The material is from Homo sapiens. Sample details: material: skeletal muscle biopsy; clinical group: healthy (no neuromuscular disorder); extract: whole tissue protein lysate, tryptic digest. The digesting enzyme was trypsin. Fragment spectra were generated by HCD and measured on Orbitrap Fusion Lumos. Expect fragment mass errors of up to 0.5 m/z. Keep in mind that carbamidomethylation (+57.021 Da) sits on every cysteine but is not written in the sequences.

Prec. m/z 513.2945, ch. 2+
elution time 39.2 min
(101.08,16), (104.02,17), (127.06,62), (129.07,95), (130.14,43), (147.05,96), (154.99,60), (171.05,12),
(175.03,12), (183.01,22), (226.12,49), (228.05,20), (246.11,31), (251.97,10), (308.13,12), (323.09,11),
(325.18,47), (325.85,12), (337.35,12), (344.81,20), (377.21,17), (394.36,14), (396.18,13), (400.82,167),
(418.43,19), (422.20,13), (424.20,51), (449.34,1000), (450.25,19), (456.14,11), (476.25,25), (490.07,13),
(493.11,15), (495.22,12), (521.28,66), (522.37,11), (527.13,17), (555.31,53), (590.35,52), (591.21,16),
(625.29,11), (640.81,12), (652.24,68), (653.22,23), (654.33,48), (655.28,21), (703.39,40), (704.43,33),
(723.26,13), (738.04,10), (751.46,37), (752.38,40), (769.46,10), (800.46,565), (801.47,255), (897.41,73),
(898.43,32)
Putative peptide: AGPPINVMVK (99%)
Modifications: none | Matched intensity: 71% | Species: Homo sapiens | Observed mass: 1024.574 Da
Explained peaks:
b2 129.07
y1 147.05
b3 226.12
y2 246.11
y7++ 400.82
y8++ 449.34
y4 476.25
y5 590.35
y5 isotope 591.21
y6 703.39
a8 752.38
y7 800.46
y7 isotope 801.47
y8 897.41
y8 isotope 898.43